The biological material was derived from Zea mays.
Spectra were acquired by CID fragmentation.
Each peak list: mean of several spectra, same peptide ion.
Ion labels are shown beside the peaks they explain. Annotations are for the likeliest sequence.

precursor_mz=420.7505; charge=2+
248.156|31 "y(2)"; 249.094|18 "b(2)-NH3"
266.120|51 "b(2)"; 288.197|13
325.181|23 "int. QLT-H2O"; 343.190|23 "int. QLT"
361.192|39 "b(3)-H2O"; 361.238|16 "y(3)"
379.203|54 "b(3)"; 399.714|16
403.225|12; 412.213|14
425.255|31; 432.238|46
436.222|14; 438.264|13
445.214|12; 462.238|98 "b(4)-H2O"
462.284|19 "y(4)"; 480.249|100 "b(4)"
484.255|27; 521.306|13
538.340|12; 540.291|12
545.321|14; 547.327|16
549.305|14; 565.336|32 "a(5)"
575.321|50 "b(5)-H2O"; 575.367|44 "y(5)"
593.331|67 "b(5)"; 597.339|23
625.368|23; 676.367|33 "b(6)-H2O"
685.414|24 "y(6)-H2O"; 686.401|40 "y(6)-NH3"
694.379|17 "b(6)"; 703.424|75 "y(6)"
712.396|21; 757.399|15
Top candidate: HQLTLTK (confident)
Mods: none
Formula: C37H65N11O11
Bond coverage: 6 of 6
Order not shown by the fragments: none